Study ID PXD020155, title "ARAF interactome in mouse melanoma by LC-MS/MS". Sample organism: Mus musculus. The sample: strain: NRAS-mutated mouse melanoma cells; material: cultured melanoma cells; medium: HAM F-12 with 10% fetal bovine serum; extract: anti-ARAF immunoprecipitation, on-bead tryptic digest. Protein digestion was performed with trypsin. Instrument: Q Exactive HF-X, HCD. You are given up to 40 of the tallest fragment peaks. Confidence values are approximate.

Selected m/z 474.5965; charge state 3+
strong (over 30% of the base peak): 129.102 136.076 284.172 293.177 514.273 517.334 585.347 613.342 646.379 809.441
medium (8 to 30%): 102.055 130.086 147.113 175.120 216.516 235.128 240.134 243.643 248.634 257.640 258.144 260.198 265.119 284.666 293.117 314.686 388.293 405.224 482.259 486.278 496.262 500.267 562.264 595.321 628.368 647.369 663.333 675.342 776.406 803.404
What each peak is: 147.113 = y1 +K, 260.198 = y2 +L, 388.293 = y3 +K, 517.334 = y4 +E, 646.379 = y5 +E, 809.441 = y6 +Y, 405.224 = y6^2, 514.273 = b5, 257.640 = b5^2, 613.342 = b6 +V, 776.406 = b7 +Y, 129.102 = y1-H2O, 130.086 = y1-NH3, 628.368 = y5-H2O, 314.686 = y5-H2O^2, 496.262 = b5-H2O, 248.634 = b5-H2O^2, 486.278 = a5, 585.347 = a6, 240.134 = int(EK-H2O), 258.144 = int(EK), 102.055 = immonium E, 136.076 = immonium Y
Peptide call: AARQSVYEEKLK
Confidence in the match: high
Modified residues: none | Elemental formula: C62H104N18O20 | Calculated mass: 1420.7674 Da | Intensity explained: 70% | Protein match: Eukaryotic translation initiation factor 3 subunit A (Eif3a, P23116) | Location: 766-777 | Taxon: Mus musculus | Order not fixed by the main ion series: A1-S5